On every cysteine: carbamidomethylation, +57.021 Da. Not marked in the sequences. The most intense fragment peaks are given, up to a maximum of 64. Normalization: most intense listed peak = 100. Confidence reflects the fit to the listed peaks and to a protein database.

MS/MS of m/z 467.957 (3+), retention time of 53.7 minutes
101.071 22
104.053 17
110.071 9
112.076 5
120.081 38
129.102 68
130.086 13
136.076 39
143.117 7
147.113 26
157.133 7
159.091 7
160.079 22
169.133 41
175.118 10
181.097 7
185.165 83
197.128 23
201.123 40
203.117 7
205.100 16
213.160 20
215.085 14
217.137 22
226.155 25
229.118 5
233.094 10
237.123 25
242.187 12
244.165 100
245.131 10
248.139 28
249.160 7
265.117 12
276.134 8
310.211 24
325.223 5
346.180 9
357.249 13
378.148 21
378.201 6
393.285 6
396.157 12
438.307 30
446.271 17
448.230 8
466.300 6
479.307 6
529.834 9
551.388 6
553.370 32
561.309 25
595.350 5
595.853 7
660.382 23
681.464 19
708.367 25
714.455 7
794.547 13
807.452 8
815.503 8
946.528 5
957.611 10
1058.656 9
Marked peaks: 147.11 [y1 +K]; 244.17 [y2 +P]; 357.25 [y3 +L]; 553.37 [y5 +PV]; 681.46 [y6 +K]; 794.55 [y7 +L]; 957.61 [y8 +Y]; 479.31 [y8^2]; 1058.66 [y9 +T]; 529.83 [y9^2]; 595.35 [y10^2 +M]; 213.16 [b2 +VL]; 129.10 [y1-H2O]; 130.09 [y1-NH3]; 226.16 [y2-H2O]; 438.31 [y4-H2O]; 185.17 [a2]; 310.21 [internal-PVL]; 325.22 [internal-KPV]; 346.18 [internal-LMT]; 378.15 [internal-MTY-H2O]; 378.20 [internal-TYL]; 396.16 [internal-MTY]; 104.05 [imm(M)]; 136.08 [imm(Y)]; 595.85 [y10^2 isotope]
Possible sequences: {"VLMTYLKPVLPK": 0.99}
Bonds covered: 9 of 11
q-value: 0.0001
Protein: Methionine--tRNA ligase (metG, Q8X7E7)
Species: Escherichia coli
Order taken from the database: V1-L2, P8-V9

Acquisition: The origin of the sample is Escherichia coli. For digestion, trypsin was used. Note that the data were acquired on Q Exactive with HCD fragmentation.